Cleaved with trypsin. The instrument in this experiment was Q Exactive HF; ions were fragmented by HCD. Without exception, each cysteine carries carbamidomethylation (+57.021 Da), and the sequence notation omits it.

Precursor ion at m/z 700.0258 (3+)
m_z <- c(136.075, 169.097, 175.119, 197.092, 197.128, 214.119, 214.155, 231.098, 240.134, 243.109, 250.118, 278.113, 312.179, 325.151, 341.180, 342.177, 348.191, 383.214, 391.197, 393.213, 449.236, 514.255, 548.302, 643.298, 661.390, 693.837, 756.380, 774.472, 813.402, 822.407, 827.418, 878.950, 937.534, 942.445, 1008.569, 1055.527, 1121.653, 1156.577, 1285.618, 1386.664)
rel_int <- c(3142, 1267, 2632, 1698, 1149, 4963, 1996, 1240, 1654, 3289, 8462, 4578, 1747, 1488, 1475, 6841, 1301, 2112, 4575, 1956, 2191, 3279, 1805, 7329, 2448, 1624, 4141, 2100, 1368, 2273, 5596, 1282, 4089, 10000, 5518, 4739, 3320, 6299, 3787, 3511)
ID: VNQIGSLTETLDAIEMAHR
Match probability: 0.99
Chemical formula: C88H148N26O31S | Monoisotopic mass: 2097.0525 Da | Precursor error: +1.5 ppm | Backbone bonds with an ion: 15 of 18 | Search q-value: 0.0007 | Residues whose order the peaks leave open: V1-N2, G5-L7
Fragment matches:
| m/z | ion |
|---|---|
| 175.119 | y1+ |
| 197.092 | b2-NH3+ |
| 214.119 | b2+ |
| 231.098 | internal TE |
| 243.109 | internal NQ |
| 312.179 | y2+ |
| 325.151 | b3-NH3+ |
| 342.177 | b3+ |
| 383.214 | y3+ |
| 514.255 | y4+ |
| 643.298 | y5+ |
| 693.837 | y12++ |
| 756.380 | y6+ |
| 813.402 | y15-H2O++ |
| 822.407 | y15++ |
| 827.418 | y7+ |
| 878.950 | y16++ |
| 942.445 | y8+ |
| 1055.527 | y9+ |
| 1156.577 | y10+ |
| 1285.618 | y11+ |
| 1386.664 | y12+ |